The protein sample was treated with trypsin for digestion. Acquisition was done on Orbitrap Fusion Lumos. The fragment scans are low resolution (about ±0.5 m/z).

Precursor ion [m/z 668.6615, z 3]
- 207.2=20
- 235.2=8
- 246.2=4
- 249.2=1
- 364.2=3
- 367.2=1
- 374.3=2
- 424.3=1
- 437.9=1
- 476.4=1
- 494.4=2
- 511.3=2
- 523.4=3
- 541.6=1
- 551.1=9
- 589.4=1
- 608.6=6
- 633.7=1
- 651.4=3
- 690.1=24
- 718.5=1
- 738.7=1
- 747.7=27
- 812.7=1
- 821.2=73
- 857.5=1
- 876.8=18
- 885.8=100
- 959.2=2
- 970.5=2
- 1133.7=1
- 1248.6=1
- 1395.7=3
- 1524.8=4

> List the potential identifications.
1. SFEFDYDLLRELTEAR (confidence 99%)

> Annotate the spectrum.
a2 (207.2), b2 (235.2), y2 (246.2), b3 (364.2), y8^2+ (494.4), y9^2+ (551.1), y5 (589.4), y10^2+ (608.6), y11^2+ (690.1), y6 (718.5), y12^2+ (747.7), y13^2+ (821.2), y14-H2O^2+ (876.8), y14^2+ (885.8), y15^2+ (959.2)

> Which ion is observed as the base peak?
mz=885.8; ion=y14^2+; description=the last 14 residues (EFDYDLLRELTEAR), charge 2+